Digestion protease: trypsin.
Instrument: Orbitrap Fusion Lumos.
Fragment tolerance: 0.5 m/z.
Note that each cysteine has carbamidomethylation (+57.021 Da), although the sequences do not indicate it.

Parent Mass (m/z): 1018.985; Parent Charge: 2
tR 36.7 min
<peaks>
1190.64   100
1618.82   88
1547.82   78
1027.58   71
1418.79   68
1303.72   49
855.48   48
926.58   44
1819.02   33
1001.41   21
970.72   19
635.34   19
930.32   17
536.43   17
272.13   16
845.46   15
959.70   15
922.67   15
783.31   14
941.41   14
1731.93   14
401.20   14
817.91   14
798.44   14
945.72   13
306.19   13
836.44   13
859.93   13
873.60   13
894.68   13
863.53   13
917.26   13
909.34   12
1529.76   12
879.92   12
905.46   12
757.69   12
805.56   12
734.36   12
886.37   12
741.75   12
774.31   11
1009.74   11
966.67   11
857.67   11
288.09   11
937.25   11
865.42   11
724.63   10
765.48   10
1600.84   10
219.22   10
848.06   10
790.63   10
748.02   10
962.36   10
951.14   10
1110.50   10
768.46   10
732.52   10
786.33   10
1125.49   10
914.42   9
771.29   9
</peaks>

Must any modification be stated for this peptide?
Yes. Modification entry: oxidation on M2.

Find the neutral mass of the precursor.
It is 2035.955 Da, since (m/z − 1.00728) × 2 gives that value.

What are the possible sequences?
AM(+15.99)SLAEDLYTAGYVTYPR
Chance of being right: 99%

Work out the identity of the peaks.
219.22 is b2; 272.13 is y2; 288.09 is b3-H2O; 306.19 is b3; 401.20 is b4-H2O; 536.43 is y4; 635.34 is y5; 734.36 is b7; 798.44 is y6; 855.48 is y7; 857.67 is y15-H2O 2+; 926.58 is y8; 1027.58 is y9; 1190.64 is y10; 1303.72 is y11; 1418.79 is y12; 1529.76 is y13-H2O; 1547.82 is y13; 1600.84 is y14-H2O; 1618.82 is y14; 1731.93 is y15; 1819.02 is y16